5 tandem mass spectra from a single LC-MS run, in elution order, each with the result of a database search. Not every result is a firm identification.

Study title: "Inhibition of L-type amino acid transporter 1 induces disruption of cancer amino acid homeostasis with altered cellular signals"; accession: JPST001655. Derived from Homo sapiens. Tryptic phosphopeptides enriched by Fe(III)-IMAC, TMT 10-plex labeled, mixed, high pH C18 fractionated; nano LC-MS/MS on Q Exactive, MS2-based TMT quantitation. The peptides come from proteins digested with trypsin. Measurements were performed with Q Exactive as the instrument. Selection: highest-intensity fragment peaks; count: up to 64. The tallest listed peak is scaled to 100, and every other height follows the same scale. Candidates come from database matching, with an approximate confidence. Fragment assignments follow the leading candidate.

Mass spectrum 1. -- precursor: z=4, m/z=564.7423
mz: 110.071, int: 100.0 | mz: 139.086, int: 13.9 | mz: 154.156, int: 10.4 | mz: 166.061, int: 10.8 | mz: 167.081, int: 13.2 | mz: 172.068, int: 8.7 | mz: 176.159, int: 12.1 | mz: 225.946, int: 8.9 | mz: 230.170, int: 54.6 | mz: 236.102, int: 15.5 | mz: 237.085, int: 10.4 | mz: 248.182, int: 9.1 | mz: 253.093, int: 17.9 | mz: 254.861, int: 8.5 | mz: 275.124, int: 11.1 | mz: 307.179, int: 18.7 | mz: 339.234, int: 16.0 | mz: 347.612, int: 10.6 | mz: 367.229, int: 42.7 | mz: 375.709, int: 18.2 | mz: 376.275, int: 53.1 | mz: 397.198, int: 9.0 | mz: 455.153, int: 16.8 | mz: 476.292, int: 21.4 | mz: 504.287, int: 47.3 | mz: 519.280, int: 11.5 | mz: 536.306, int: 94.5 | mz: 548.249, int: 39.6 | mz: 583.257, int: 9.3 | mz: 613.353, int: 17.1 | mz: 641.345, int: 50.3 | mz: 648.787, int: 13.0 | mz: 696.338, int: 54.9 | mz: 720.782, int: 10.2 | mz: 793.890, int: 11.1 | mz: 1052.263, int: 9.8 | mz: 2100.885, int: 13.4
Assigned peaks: 376.28 = y(1) +K[TMT6plex], 536.31 = y(2) +C[Carbamidomethyl], 696.34 = y(3) +C[Carbamidomethyl], 397.20 = y(4)^2 +P, 367.23 = b(1) +[TMT6plex]-H, 504.29 = b(2) +H, 641.35 = b(3) +H, 548.25 = b(7)^2, 648.79 = b(9)^2 +SN, 519.28 = y(2)-NH3, 339.23 = a(1), 476.29 = a(2), 613.35 = a(3), 253.09 = internal HD, 275.12 = internal HH, 455.15 = internal HDSD, 110.07 = imm H, 230.17 = whole tag
Peptide matches:
- [TMT6plex]-HHHHDSDSNS[Phospho]PC[Carbamidomethyl]C[Carbamidomethyl]K[TMT6plex] (95%)
Calculated monoisotopic mass: 2254.9403 Da
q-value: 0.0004
Observed mass: 2254.940 Da

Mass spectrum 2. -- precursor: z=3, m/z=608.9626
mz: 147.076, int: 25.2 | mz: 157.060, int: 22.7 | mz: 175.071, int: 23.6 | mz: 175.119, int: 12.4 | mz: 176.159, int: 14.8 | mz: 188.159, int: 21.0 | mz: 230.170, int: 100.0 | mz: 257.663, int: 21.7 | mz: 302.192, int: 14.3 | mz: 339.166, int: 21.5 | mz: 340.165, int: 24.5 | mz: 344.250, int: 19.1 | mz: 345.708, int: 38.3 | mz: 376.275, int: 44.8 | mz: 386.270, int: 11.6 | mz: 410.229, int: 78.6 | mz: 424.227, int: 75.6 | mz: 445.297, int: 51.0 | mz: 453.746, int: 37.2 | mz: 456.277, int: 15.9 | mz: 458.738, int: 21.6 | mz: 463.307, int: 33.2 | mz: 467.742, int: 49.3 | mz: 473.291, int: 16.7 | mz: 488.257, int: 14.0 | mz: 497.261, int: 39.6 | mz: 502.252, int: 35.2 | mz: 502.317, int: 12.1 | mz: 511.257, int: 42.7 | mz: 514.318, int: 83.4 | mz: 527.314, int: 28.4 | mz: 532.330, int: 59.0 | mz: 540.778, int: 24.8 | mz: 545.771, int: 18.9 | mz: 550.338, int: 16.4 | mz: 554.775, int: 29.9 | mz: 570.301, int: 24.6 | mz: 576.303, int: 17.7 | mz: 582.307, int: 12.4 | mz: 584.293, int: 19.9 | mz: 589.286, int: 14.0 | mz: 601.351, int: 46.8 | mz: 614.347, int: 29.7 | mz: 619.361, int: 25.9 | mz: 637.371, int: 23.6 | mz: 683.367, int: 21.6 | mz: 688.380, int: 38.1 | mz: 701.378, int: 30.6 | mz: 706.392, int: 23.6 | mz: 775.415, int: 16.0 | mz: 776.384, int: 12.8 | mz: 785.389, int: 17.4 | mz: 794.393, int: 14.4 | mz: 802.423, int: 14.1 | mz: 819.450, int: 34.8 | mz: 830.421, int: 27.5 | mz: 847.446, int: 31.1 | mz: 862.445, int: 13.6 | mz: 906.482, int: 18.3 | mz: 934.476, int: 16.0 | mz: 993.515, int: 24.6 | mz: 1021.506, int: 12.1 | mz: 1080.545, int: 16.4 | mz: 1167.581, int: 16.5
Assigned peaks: 376.28 = y(1) +K[TMT6plex], 463.31 = y(2) +S, 550.34 = y(3) +S, 637.37 = y(4) +S, 386.27 = b(1) +[TMT6plex]-R, 847.45 = b(6), 424.23 = b(6)^2, 934.48 = b(7) +S, 467.74 = b(7)^2, 1021.51 = b(8) +S, 511.26 = b(8)^2, 445.30 = y(2)-H2O, 532.33 = y(3)-H2O, 619.36 = y(4)-H2O, 706.39 = y(5)-H3PO4, 456.28 = b(2)-NH3, 527.31 = b(3)-NH3, 614.35 = b(4)-NH3, 701.38 = b(5)-NH3, 830.42 = b(6)-NH3, 458.74 = b(7)-H2O^2, 502.25 = b(8)-H2O^2, 545.77 = b(9)-H3PO4^2, 589.29 = b(10)-H3PO4^2, 819.45 = a(6), 906.48 = a(7), 993.52 = a(8), 576.30 = precursor-H3PO4^3, 147.08 = internal SS-CO, 157.06 = internal SS-H2O, 175.07 = internal SS, 230.17 = whole tag
Peptide matches:
- [TMT6plex]-RSASSESSS[Phospho]SSSK[TMT6plex] (50%)
- [TMT6plex]-RSASSESSSS[Phospho]SSK[TMT6plex] (40%)
- [TMT6plex]-RSASSESS[Phospho]SSSSK[TMT6plex] (5%)
Observed mass: 1823.866 Da

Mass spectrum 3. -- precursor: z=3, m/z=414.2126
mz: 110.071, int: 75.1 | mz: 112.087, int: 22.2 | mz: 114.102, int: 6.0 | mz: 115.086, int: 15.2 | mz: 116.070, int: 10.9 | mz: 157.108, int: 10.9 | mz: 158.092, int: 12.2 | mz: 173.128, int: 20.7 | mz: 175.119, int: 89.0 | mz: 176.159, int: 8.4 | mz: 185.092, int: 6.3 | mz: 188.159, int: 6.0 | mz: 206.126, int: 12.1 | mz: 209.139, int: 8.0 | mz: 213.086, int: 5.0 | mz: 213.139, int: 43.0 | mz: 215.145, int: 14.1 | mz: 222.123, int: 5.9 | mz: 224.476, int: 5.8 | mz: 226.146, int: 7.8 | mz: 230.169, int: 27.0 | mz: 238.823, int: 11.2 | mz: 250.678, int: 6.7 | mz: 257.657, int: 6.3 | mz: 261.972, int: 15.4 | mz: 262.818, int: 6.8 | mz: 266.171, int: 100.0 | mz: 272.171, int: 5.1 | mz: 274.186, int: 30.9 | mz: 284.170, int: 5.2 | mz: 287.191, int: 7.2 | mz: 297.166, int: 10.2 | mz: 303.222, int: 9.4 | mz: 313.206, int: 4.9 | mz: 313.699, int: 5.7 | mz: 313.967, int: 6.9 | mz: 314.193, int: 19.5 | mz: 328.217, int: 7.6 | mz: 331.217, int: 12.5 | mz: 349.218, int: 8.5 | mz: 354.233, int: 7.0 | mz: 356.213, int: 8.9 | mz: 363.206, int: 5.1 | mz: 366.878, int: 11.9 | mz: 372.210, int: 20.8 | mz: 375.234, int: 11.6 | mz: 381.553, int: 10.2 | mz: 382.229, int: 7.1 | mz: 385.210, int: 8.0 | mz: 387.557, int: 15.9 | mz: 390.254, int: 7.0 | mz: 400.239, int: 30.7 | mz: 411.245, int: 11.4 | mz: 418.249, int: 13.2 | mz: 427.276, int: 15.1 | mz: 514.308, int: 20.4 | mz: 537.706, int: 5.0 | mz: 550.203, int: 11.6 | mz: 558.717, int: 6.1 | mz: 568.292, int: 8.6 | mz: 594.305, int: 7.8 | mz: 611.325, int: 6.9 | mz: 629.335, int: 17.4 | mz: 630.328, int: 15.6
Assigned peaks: 175.12 = y(1) +R, 266.17 = y(4)^2 +SLR, 372.21 = y(6)^2 +PD, 331.22 = b(1) +[TMT6plex]-T, 157.11 = y(1)-H2O, 158.09 = y(1)-NH3, 314.19 = y(2)-NH3, 427.28 = y(3)-NH3, 514.31 = y(4)-NH3, 257.66 = y(4)-NH3^2, 629.34 = y(5)-NH3, 363.21 = y(6)-H2O^2, 400.24 = b(2)-H3PO4, 303.22 = a(1), 381.55 = precursor-H3PO4^3, 112.09 = imm R-NH3, 230.17 = whole tag
Peptide matches:
- [TMT6plex]-TS[Phospho]PDSLRR (50%)
- [TMT6plex]-T[Phospho]SPDSLRR (45%)
Observed mass: 1239.616 Da

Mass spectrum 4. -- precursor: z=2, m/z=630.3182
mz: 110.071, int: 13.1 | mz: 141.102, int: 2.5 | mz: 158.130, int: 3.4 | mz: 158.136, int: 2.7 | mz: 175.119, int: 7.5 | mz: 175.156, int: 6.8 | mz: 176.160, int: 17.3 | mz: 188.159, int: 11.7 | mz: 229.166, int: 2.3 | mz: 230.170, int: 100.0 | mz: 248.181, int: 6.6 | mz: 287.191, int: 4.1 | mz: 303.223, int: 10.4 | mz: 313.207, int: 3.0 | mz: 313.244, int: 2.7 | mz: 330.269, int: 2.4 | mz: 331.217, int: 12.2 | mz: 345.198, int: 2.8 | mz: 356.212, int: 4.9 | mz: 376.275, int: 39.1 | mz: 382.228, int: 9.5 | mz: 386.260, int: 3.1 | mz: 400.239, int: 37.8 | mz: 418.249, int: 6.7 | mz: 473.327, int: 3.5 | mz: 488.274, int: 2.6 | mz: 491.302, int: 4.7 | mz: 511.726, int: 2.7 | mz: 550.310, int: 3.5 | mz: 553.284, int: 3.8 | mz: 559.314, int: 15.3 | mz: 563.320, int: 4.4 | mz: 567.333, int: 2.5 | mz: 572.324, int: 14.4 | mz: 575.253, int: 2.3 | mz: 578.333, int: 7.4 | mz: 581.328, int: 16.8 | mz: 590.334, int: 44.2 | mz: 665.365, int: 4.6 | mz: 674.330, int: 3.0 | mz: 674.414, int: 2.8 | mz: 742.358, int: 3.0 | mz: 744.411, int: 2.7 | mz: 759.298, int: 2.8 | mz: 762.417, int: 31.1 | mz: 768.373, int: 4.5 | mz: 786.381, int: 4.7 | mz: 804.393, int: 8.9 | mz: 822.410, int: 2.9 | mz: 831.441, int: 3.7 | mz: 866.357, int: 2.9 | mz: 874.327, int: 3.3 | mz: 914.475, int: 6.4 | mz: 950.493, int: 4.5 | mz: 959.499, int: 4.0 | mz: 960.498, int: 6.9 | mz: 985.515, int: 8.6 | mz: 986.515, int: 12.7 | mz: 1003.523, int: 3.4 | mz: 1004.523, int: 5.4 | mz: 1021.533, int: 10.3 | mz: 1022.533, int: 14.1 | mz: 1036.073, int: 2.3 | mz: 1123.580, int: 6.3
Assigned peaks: 376.28 = y(1) +K[TMT6plex], 491.30 = y(2) +D, 578.33 = y(3) +S, 665.37 = y(4) +S, 762.42 = y(5) +P, 331.22 = b(1) +[TMT6plex]-T, 744.41 = y(5)-H2O, 831.44 = y(6)-H3PO4, 400.24 = b(2)-H3PO4, 786.38 = b(6)-H3PO4, 303.22 = a(1), 581.33 = precursor-H3PO4^2, 230.17 = whole tag
Peptide matches:
- [TMT6plex]-TS[Phospho]PSSDK[TMT6plex] (99%)
Calculated monoisotopic mass: 1258.6212 Da
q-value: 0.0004
Observed mass: 1258.622 Da

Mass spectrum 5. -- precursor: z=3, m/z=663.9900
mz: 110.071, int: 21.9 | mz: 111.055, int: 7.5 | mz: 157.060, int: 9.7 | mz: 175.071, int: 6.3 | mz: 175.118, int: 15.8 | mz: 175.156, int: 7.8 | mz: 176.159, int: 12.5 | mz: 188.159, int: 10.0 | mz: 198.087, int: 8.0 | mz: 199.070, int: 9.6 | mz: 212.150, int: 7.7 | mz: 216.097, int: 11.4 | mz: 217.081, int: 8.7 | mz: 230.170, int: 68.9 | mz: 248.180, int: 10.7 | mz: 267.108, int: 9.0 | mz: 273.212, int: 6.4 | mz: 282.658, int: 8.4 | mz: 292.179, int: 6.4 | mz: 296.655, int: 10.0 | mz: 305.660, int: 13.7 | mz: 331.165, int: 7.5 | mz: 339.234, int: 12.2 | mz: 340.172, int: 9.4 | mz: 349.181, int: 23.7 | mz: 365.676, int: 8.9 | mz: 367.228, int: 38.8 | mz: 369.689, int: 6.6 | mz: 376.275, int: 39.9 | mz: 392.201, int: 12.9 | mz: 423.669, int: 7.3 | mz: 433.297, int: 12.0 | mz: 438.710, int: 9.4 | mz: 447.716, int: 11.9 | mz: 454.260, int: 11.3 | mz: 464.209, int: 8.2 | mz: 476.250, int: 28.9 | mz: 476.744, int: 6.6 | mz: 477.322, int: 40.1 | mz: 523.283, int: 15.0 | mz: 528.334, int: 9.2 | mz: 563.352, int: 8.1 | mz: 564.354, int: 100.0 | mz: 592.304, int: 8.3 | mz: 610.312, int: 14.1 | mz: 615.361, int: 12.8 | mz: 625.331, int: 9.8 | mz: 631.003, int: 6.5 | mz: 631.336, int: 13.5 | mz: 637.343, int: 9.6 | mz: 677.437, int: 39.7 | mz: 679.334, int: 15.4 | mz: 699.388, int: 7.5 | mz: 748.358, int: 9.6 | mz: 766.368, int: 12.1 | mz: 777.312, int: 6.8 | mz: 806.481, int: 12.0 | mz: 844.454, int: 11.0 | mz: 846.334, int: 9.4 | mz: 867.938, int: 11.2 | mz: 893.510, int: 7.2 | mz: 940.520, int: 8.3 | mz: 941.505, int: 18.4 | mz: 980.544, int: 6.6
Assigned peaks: 376.28 = y(1) +K[TMT6plex], 477.32 = y(2) +T, 564.35 = y(3) +S, 677.44 = y(4) +I, 806.48 = y(5) +E, 893.51 = y(6) +S, 980.54 = y(7) +S, 367.23 = b(1) +[TMT6plex]-H, 454.26 = b(2) +S, 523.28 = b(3)-H3PO4, 610.31 = b(4)-H3PO4, 305.66 = b(4)-H3PO4^2, 777.31 = b(5)-H2O, 339.23 = a(1), 157.06 = internal SS-H2O, 175.07 = internal SS, 198.09 = internal SQ-H2O, 199.07 = internal SE-H2O, 216.10 = internal SQ, 217.08 = internal SE, 110.07 = imm H, 230.17 = whole tag
Peptide matches:
- [TMT6plex]-HSS[Phospho]SSSQSSEISTK[TMT6plex] (60%)
- [TMT6plex]-HSSS[Phospho]SSQSSEISTK[TMT6plex] (35%)
Observed mass: 1988.948 Da